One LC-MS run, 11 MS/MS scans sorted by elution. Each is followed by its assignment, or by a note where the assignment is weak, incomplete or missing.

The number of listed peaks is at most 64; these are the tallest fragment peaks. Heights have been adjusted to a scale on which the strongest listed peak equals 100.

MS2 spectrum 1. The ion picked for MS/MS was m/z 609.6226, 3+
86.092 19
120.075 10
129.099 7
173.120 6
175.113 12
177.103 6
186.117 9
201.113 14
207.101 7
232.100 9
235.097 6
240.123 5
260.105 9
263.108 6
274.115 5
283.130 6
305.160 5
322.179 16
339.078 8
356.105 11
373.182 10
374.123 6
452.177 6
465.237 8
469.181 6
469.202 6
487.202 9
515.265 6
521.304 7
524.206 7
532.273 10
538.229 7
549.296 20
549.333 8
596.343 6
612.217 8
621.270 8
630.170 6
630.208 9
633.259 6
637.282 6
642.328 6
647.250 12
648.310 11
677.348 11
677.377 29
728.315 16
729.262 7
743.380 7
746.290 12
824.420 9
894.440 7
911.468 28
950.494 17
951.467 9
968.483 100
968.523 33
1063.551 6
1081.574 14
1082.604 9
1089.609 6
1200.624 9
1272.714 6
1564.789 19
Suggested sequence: DNGSIC[+57.0215]VIGSFQNIFR
Posterior probability: 90%
Chemical formula: C79H123N23O25S
Calculated monoisotopic mass: 1825.8781 Da
Mass error: -17.6 ppm
Cleavages seen: 5 of 15
Residues the ladder does not order: D1-C6, S10-F11, Q12-R16
Identified fragments:
86.092 19 ?
120.075 10 ?
129.099 7 ?
173.120 6 ?
175.113 12 ?
177.103 6 ?
186.117 9 ?
201.113 14 ?
207.101 7 ?
232.100 9 ?
235.097 6 ?
240.123 5 ?
260.105 9 ?
263.108 6 ?
274.115 5 ?
283.130 6 ?
305.160 5 y2-NH3
322.179 16 ?
339.078 8 ?
356.105 11 ?
373.182 10 ?
374.123 6 ?
452.177 6 ?
465.237 8 ?
469.181 6 ?
469.202 6 b5-H2O
487.202 9 ?
515.265 6 ?
521.304 7 ?
524.206 7 ?
532.273 10 ?
538.229 7 ?
549.296 20 ?
549.333 8 ?
596.343 6 ?
612.217 8 ?
621.270 8 ?
630.170 6 ?
630.208 9 b6-NH3
633.259 6 ?
637.282 6 ?
642.328 6 ?
647.250 12 b6
648.310 11 ?
677.348 11 ?
677.377 29 y5
728.315 16 b7-H2O
729.262 7 ?
743.380 7 ?
746.290 12 ?
824.420 9 ?
894.440 7 y7-NH3
911.468 28 y7
950.494 17 y8-H2O
951.467 9 y8-NH3
968.483 100 y8
968.523 33 ?
1063.551 6 y9-H2O
1081.574 14 y9
1082.604 9 ?
1089.609 6 ?
1200.624 9 ?
1272.714 6 ?
1564.789 19 ?

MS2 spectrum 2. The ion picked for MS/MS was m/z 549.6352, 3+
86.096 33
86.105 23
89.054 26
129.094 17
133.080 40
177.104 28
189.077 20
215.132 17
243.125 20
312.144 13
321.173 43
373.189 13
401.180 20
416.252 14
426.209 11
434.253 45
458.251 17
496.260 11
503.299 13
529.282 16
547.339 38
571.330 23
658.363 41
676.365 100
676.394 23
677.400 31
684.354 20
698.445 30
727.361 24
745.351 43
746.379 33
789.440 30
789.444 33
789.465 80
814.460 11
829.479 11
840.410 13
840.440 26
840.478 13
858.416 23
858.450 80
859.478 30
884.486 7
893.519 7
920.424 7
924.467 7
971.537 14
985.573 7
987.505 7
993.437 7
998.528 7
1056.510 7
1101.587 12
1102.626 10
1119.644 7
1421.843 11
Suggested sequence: DTAIKDTIIEILSSK
Posterior probability: 90%
Chemical formula: C72H127N17O26
Calculated monoisotopic mass: 1645.9138 Da
Mass error: -18.2 ppm
Cleavages seen: 6 of 14
Species: Helicobacter pylori
Residues the ladder does not order: D1-T7, S13-K15
Identified fragments:
86.096 33 imm L/I
86.105 23 ?
89.054 26 ?
129.094 17 ?
133.080 40 ?
177.104 28 ?
189.077 20 ?
215.132 17 ?
243.125 20 ?
312.144 13 ?
321.173 43 y3
373.189 13 b7^2+
401.180 20 ?
416.252 14 y4-H2O
426.209 11 ?
434.253 45 y4
458.251 17 ?
496.260 11 ?
503.299 13 ?
529.282 16 ?
547.339 38 y5
571.330 23 ?
658.363 41 y6-H2O
676.365 100 ?
676.394 23 y6
677.400 31 ?
684.354 20 ?
698.445 30 ?
727.361 24 b7-H2O
745.351 43 ?
746.379 33 ?
789.440 30 ?
789.444 33 ?
789.465 80 y7
814.460 11 ?
829.479 11 ?
840.410 13 ?
840.440 26 b8-H2O
840.478 13 ?
858.416 23 ?
858.450 80 b8
859.478 30 ?
884.486 7 ?
893.519 7 ?
920.424 7 ?
924.467 7 ?
971.537 14 b9
985.573 7 y9-H2O
987.505 7 ?
993.437 7 ?
998.528 7 ?
1056.510 7 ?
1101.587 12 y10-NH3
1102.626 10 ?
1119.644 7 ?
1421.843 11 ?

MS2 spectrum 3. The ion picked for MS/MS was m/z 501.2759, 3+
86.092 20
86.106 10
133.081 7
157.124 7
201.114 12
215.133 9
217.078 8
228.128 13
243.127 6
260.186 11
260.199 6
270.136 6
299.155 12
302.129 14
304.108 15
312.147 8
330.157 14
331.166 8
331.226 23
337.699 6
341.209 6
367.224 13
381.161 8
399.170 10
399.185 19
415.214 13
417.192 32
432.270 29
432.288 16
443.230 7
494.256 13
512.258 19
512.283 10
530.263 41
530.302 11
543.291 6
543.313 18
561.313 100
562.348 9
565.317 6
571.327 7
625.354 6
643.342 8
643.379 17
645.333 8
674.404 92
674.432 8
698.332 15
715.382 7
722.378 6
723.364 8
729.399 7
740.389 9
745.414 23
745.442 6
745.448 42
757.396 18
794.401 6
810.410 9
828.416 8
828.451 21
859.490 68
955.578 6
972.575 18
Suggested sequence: LSSEILNALETALK
Posterior probability: 99%
Chemical formula: C66H116N16O23
Calculated monoisotopic mass: 1500.8399 Da
Mass error: -22.6 ppm
Cleavages seen: 8 of 13
Residues the ladder does not order: L1-E4, T11-A12, L13-K14
Identified fragments:
86.092 20 ?
86.106 10 ?
133.081 7 ?
157.124 7 ?
201.114 12 ?
215.133 9 ?
217.078 8 ?
228.128 13 ?
243.127 6 ?
260.186 11 ?
260.199 6 y2
270.136 6 ?
299.155 12 ?
302.129 14 ?
304.108 15 ?
312.147 8 ?
330.157 14 ?
331.166 8 ?
331.226 23 ?
337.699 6 ?
341.209 6 ?
367.224 13 ?
381.161 8 ?
399.170 10 ?
399.185 19 b4-H2O
415.214 13 ?
417.192 32 b4
432.270 29 ?
432.288 16 y4
443.230 7 ?
494.256 13 ?
512.258 19 ?
512.283 10 ?
530.263 41 ?
530.302 11 ?
543.291 6 ?
543.313 18 y5-H2O
561.313 100 y5
562.348 9 ?
565.317 6 ?
571.327 7 ?
625.354 6 b6-H2O
643.342 8 ?
643.379 17 ?
645.333 8 ?
674.404 92 y6
674.432 8 ?
698.332 15 ?
715.382 7 ?
722.378 6 ?
723.364 8 ?
729.399 7 ?
740.389 9 b7-NH3
745.414 23 ?
745.442 6 ?
745.448 42 y7
757.396 18 b7
794.401 6 ?
810.410 9 ?
828.416 8 ?
828.451 21 b8
859.490 68 y8
955.578 6 ?
972.575 18 y9

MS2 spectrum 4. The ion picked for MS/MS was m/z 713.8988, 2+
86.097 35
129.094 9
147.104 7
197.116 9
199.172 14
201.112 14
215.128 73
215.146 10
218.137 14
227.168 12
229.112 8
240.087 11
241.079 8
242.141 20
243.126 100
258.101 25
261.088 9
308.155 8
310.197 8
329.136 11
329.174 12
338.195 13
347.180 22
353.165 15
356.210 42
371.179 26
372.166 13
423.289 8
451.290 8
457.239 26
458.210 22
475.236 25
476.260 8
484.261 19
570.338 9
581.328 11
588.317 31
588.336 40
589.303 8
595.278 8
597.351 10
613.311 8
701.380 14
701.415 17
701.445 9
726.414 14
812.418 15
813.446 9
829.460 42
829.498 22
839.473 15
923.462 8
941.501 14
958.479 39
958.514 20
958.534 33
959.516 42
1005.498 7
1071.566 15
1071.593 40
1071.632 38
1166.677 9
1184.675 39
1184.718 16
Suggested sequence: ELLLEQILQEAK
Posterior probability: 90%
Chemical formula: C64H111N15O21
Calculated monoisotopic mass: 1425.8079 Da
Mass error: -17.4 ppm
Cleavages seen: 6 of 11
Residues the ladder does not order: E1-L2, L8-K12
Identified fragments:
86.097 35 imm L/I
129.094 9 ?
147.104 7 ?
197.116 9 ?
199.172 14 ?
201.112 14 ?
215.128 73 ?
215.146 10 ?
218.137 14 ?
227.168 12 ?
229.112 8 ?
240.087 11 ?
241.079 8 ?
242.141 20 ?
243.126 100 ?
258.101 25 ?
261.088 9 ?
308.155 8 ?
310.197 8 ?
329.136 11 ?
329.174 12 y3-H2O
338.195 13 ?
347.180 22 ?
353.165 15 ?
356.210 42 b3
371.179 26 ?
372.166 13 ?
423.289 8 ?
451.290 8 b4-H2O
457.239 26 y4-H2O
458.210 22 ?
475.236 25 ?
476.260 8 ?
484.261 19 ?
570.338 9 ?
581.328 11 ?
588.317 31 ?
588.336 40 y5
589.303 8 ?
595.278 8 ?
597.351 10 ?
613.311 8 ?
701.380 14 ?
701.415 17 y6
701.445 9 ?
726.414 14 b6
812.418 15 ?
813.446 9 ?
829.460 42 y7
829.498 22 ?
839.473 15 b7
923.462 8 ?
941.501 14 y8-NH3
958.479 39 ?
958.514 20 y8
958.534 33 ?
959.516 42 ?
1005.498 7 ?
1071.566 15 ?
1071.593 40 y9
1071.632 38 ?
1166.677 9 y10-H2O
1184.675 39 y10
1184.718 16 ?

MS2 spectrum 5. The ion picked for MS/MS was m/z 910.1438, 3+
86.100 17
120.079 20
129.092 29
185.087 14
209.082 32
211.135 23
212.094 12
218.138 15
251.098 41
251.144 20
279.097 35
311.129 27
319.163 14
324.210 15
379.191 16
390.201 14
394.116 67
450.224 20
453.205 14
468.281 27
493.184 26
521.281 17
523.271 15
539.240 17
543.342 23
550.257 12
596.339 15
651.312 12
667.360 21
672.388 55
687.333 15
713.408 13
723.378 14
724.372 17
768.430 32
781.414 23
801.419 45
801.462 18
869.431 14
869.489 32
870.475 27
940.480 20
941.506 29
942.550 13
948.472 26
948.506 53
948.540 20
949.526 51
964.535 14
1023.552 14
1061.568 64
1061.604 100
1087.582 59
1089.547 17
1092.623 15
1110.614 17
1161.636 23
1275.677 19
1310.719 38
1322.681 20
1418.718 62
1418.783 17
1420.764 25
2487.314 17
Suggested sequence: NKPLIFYFSISPSFFATTAQHLAK
Posterior probability: 90%
Chemical formula: C132H194N30O33
Calculated monoisotopic mass: 2727.4425 Da
Mass error: -12.0 ppm
Cleavages seen: 8 of 23
Species: Helicobacter pylori
Residues the ladder does not order: N1-F8, I10-S11, P12-F14, F15-A16, T18-A19, H21-K24
Identified fragments:
86.100 17 ?
120.079 20 imm F
129.092 29 ?
185.087 14 ?
209.082 32 ?
211.135 23 ?
212.094 12 ?
218.138 15 b4-H2O^2+
251.098 41 ?
251.144 20 ?
279.097 35 ?
311.129 27 ?
319.163 14 ?
324.210 15 ?
379.191 16 ?
390.201 14 ?
394.116 67 ?
450.224 20 ?
453.205 14 ?
468.281 27 y4
493.184 26 ?
521.281 17 ?
523.271 15 ?
539.240 17 ?
543.342 23 ?
550.257 12 ?
596.339 15 y5
651.312 12 ?
667.360 21 ?
672.388 55 ?
687.333 15 ?
713.408 13 ?
723.378 14 ?
724.372 17 ?
768.430 32 y7
781.414 23 ?
801.419 45 y15-NH3^2+
801.462 18 ?
869.431 14 ?
869.489 32 y8
870.475 27 ?
940.480 20 ?
941.506 29 ?
942.550 13 ?
948.472 26 ?
948.506 53 ?
948.540 20 ?
949.526 51 ?
964.535 14 ?
1023.552 14 b8
1061.568 64 ?
1061.604 100 ?
1087.582 59 y10
1089.547 17 ?
1092.623 15 ?
1110.614 17 b9
1161.636 23 ?
1275.677 19 ?
1310.719 38 b11
1322.681 20 ?
1418.718 62 y13
1418.783 17 ?
1420.764 25 ?
2487.314 17 ?

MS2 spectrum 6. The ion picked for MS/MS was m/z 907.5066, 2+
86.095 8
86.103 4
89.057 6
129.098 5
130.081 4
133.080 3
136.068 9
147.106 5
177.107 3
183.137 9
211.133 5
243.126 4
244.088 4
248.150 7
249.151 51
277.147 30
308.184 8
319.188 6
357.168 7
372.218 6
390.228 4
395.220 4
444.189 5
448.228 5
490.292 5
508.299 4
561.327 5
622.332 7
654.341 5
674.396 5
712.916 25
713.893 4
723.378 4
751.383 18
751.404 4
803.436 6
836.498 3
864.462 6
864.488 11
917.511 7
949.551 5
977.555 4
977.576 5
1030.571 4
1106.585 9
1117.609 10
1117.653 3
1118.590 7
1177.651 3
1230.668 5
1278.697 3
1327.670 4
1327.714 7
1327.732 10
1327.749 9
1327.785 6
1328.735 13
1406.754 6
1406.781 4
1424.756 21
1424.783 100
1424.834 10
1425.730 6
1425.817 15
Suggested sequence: YILPPLSLNEILEATK
Posterior probability: 99%
Chemical formula: C85H140N18O25
Calculated monoisotopic mass: 1813.0237 Da
Mass error: -13.8 ppm
Cleavages seen: 8 of 15
Residues the ladder does not order: Y1-L3, P5-L6, L12-K16
Identified fragments:
86.095 8 imm L/I
86.103 4 ?
89.057 6 ?
129.098 5 ?
130.081 4 ?
133.080 3 ?
136.068 9 ?
147.106 5 ?
177.107 3 ?
183.137 9 ?
211.133 5 ?
243.126 4 ?
244.088 4 ?
248.150 7 ?
249.151 51 ?
277.147 30 ?
308.184 8 ?
319.188 6 ?
357.168 7 ?
372.218 6 ?
390.228 4 ?
395.220 4 ?
444.189 5 ?
448.228 5 ?
490.292 5 ?
508.299 4 ?
561.327 5 y5
622.332 7 ?
654.341 5 internal PLSLNE
674.396 5 y6
712.916 25 y13^2+
713.893 4 ?
723.378 4 ?
751.383 18 ?
751.404 4 ?
803.436 6 y7
836.498 3 ?
864.462 6 ?
864.488 11 ?
917.511 7 y8
949.551 5 ?
977.555 4 ?
977.576 5 ?
1030.571 4 y9
1106.585 9 ?
1117.609 10 y10
1117.653 3 ?
1118.590 7 ?
1177.651 3 ?
1230.668 5 ?
1278.697 3 ?
1327.670 4 ?
1327.714 7 ?
1327.732 10 ?
1327.749 9 y12
1327.785 6 ?
1328.735 13 ?
1406.754 6 ?
1406.781 4 y13-H2O
1424.756 21 ?
1424.783 100 y13
1424.834 10 ?
1425.730 6 ?
1425.817 15 ?

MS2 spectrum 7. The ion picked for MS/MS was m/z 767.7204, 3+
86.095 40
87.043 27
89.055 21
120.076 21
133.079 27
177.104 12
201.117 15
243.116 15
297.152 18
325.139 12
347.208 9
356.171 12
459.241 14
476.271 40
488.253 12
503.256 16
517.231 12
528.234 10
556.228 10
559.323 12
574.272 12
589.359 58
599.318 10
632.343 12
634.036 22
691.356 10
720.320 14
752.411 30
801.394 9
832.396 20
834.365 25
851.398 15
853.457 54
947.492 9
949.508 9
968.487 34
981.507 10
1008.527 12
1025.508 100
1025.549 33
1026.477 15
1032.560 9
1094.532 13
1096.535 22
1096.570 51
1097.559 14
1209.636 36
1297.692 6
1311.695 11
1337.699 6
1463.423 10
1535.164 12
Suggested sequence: SLNAGFFGGIQLAGDTYISTLR
Posterior probability: 90%
Chemical formula: C104H161N27O32
Calculated monoisotopic mass: 2300.1801 Da
Mass error: -17.7 ppm
Cleavages seen: 10 of 21
Residues the ladder does not order: S1-G9, S19-R22
Identified fragments:
86.095 40 imm L/I
87.043 27 ?
89.055 21 ?
120.076 21 ?
133.079 27 ?
177.104 12 ?
201.117 15 ?
243.116 15 ?
297.152 18 b3-H2O
325.139 12 ?
347.208 9 ?
356.171 12 ?
459.241 14 ?
476.271 40 y4
488.253 12 ?
503.256 16 ?
517.231 12 ?
528.234 10 ?
556.228 10 ?
559.323 12 ?
574.272 12 ?
589.359 58 y5
599.318 10 ?
632.343 12 ?
634.036 22 ?
691.356 10 ?
720.320 14 b7-NH3
752.411 30 y6
801.394 9 ?
832.396 20 ?
834.365 25 b9-NH3
851.398 15 b9
853.457 54 y7
947.492 9 ?
949.508 9 y18-H2O^2+
968.487 34 y8
981.507 10 ?
1008.527 12 ?
1025.508 100 y9
1025.549 33 ?
1026.477 15 ?
1032.560 9 ?
1094.532 13 ?
1096.535 22 ?
1096.570 51 y10
1097.559 14 ?
1209.636 36 y11
1297.692 6 ?
1311.695 11 ?
1337.699 6 y12
1463.423 10 ?
1535.164 12 ?

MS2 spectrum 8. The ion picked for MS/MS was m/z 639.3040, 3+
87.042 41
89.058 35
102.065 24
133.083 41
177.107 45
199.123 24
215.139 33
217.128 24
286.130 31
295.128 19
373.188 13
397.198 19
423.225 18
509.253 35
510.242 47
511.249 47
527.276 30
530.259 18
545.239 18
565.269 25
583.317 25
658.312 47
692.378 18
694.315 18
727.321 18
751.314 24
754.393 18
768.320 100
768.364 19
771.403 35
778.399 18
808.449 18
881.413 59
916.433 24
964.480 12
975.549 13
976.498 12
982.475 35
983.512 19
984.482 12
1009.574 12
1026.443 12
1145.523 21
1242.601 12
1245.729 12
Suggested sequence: QDGLLMIYTLEESFEK
Posterior probability: 90%
Chemical formula: C86H134N18O29S
Calculated monoisotopic mass: 1914.9285 Da
Mass error: -20.0 ppm
Cleavages seen: 8 of 15
Species: Helicobacter pylori
Residues the ladder does not order: Q1-L5, F14-K16
Identified fragments:
87.042 41 ?
89.058 35 ?
102.065 24 ?
133.083 41 ?
177.107 45 ?
199.123 24 ?
215.139 33 ?
217.128 24 ?
286.130 31 ?
295.128 19 ?
373.188 13 ?
397.198 19 ?
423.225 18 y3
509.253 35 ?
510.242 47 y4
511.249 47 ?
527.276 30 b5
530.259 18 ?
545.239 18 ?
565.269 25 ?
583.317 25 ?
658.312 47 b6
692.378 18 ?
694.315 18 ?
727.321 18 ?
751.314 24 y6-NH3
754.393 18 ?
768.320 100 y6
768.364 19 ?
771.403 35 b7
778.399 18 ?
808.449 18 ?
881.413 59 y7
916.433 24 b8-H2O
964.480 12 ?
975.549 13 ?
976.498 12 ?
982.475 35 y8
983.512 19 ?
984.482 12 ?
1009.574 12 ?
1026.443 12 ?
1145.523 21 y9
1242.601 12 ?
1245.729 12 ?

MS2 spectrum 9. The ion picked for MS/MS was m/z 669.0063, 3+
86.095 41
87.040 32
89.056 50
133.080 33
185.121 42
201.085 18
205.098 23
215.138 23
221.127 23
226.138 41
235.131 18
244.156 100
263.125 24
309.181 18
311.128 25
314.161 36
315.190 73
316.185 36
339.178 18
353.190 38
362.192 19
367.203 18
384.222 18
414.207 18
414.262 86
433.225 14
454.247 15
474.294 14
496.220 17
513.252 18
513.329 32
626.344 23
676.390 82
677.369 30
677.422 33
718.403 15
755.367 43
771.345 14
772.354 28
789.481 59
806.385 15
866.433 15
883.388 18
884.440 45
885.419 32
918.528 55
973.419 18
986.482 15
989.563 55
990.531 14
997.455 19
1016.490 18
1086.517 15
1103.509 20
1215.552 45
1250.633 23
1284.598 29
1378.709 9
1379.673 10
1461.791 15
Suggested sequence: ALEQALENM[+15.9949]AEIYVVAPK
Posterior probability: 65%
Other candidates: ALEQALEEMAEIYVVAPK picked at isotope +1 - 25%
Identified fragments for the first candidate:
86.095 41 imm L/I
87.040 32 ?
89.056 50 ?
133.080 33 ?
185.121 42 ?
201.085 18 ?
205.098 23 ?
215.138 23 ?
221.127 23 ?
226.138 41 ?
235.131 18 ?
244.156 100 ?
263.125 24 ?
309.181 18 ?
311.128 25 ?
314.161 36 ?
315.190 73 ?
316.185 36 ?
339.178 18 ?
353.190 38 ?
362.192 19 ?
367.203 18 ?
384.222 18 ?
414.207 18 ?
414.262 86 y4
433.225 14 ?
454.247 15 ?
474.294 14 ?
496.220 17 ?
513.252 18 ?
513.329 32 y5
626.344 23 b6
676.390 82 y6
677.369 30 ?
677.422 33 ?
718.403 15 ?
755.367 43 ?
771.345 14 ?
772.354 28 ?
789.481 59 y7
806.385 15 ?
866.433 15 ?
883.388 18 ?
884.440 45 ?
885.419 32 ?
918.528 55 y8
973.419 18 ?
986.482 15 ?
989.563 55 y9
990.531 14 ?
997.455 19 ?
1016.490 18 ?
1086.517 15 ?
1103.509 20 ?
1215.552 45 ?
1250.633 23 y11
1284.598 29 ?
1378.709 9 ?
1379.673 10 y12
1461.791 15 ?

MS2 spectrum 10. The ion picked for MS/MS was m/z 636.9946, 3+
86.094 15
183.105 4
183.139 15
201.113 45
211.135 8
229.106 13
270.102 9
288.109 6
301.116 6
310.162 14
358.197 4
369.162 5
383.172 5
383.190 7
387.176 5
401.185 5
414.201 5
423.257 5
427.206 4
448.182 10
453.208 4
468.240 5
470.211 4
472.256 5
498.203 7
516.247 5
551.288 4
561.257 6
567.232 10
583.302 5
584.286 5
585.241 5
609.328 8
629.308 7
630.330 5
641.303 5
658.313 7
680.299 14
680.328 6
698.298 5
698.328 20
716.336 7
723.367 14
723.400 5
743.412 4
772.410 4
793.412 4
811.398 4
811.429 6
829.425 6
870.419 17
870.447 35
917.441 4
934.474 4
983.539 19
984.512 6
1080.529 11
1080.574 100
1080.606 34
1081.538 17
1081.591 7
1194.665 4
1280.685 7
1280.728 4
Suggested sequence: DLGTELSLPLFNWLYK
Posterior probability: 90%
Chemical formula: C92H137N19O25
Calculated monoisotopic mass: 1908.0033 Da
Mass error: -21.6 ppm
Cleavages seen: 9 of 15
Residues the ladder does not order: D1-T4, E5-L6, L14-K16
Identified fragments:
86.094 15 imm L/I
183.105 4 ?
183.139 15 ?
201.113 45 ?
211.135 8 ?
229.106 13 ?
270.102 9 ?
288.109 6 ?
301.116 6 ?
310.162 14 ?
358.197 4 ?
369.162 5 ?
383.172 5 ?
383.190 7 ?
387.176 5 b4
401.185 5 ?
414.201 5 ?
423.257 5 y3
427.206 4 y6-NH3^2+
448.182 10 ?
453.208 4 ?
468.240 5 ?
470.211 4 ?
472.256 5 ?
498.203 7 ?
516.247 5 ?
551.288 4 ?
561.257 6 ?
567.232 10 ?
583.302 5 ?
584.286 5 ?
585.241 5 ?
609.328 8 y4
629.308 7 b6
630.330 5 ?
641.303 5 ?
658.313 7 ?
680.299 14 ?
680.328 6 ?
698.298 5 ?
698.328 20 b7-H2O
716.336 7 b7
723.367 14 y5
723.400 5 ?
743.412 4 ?
772.410 4 ?
793.412 4 ?
811.398 4 ?
811.429 6 b8-H2O
829.425 6 b8
870.419 17 ?
870.447 35 y6
917.441 4 ?
934.474 4 ?
983.539 19 y7
984.512 6 ?
1080.529 11 ?
1080.574 100 y8
1080.606 34 ?
1081.538 17 ?
1081.591 7 ?
1194.665 4 ?
1280.685 7 y10
1280.728 4 ?

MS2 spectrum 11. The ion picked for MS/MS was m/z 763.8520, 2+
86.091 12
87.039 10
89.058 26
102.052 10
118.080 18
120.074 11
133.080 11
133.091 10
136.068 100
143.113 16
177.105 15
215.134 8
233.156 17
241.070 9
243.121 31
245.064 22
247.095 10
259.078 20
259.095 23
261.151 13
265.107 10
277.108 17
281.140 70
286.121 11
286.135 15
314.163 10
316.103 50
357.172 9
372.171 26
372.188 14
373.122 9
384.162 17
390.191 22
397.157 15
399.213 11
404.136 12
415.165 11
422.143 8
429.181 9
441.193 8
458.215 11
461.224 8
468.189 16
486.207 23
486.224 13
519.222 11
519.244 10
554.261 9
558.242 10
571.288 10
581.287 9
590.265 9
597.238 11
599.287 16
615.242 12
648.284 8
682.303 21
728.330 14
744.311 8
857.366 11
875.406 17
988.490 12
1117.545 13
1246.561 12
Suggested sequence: GLDEAIEFLEEYV
Posterior probability: 90%
Chemical formula: C70H103N13O25
Calculated monoisotopic mass: 1525.7188 Da
Mass error: -19.2 ppm
Cleavages seen: 8 of 12
Residues the ladder does not order: G1-D3, E4-A5, Y12-V13
Identified fragments:
86.091 12 ?
87.039 10 ?
89.058 26 ?
102.052 10 ?
118.080 18 ?
120.074 11 ?
133.080 11 ?
133.091 10 ?
136.068 100 ?
143.113 16 ?
177.105 15 ?
215.134 8 ?
233.156 17 ?
241.070 9 ?
243.121 31 ?
245.064 22 ?
247.095 10 ?
259.078 20 ?
259.095 23 ?
261.151 13 ?
265.107 10 ?
277.108 17 ?
281.140 70 ?
286.121 11 ?
286.135 15 b3
314.163 10 ?
316.103 50 ?
357.172 9 ?
372.171 26 ?
372.188 14 ?
373.122 9 ?
384.162 17 ?
390.191 22 ?
397.157 15 ?
399.213 11 ?
404.136 12 ?
415.165 11 ?
422.143 8 ?
429.181 9 ?
441.193 8 ?
458.215 11 ?
461.224 8 ?
468.189 16 ?
486.207 23 ?
486.224 13 b5
519.222 11 ?
519.244 10 ?
554.261 9 ?
558.242 10 ?
571.288 10 ?
581.287 9 b6-H2O
590.265 9 ?
597.238 11 ?
599.287 16 b6
615.242 12 ?
648.284 8 ?
682.303 21 ?
728.330 14 b7
744.311 8 ?
857.366 11 ?
875.406 17 b8
988.490 12 b9
1117.545 13 b10
1246.561 12 b11

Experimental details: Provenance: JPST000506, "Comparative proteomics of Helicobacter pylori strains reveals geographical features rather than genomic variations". Conditions of this sample: organism: Helicobacter pylori. Digestion enzyme: trypsin.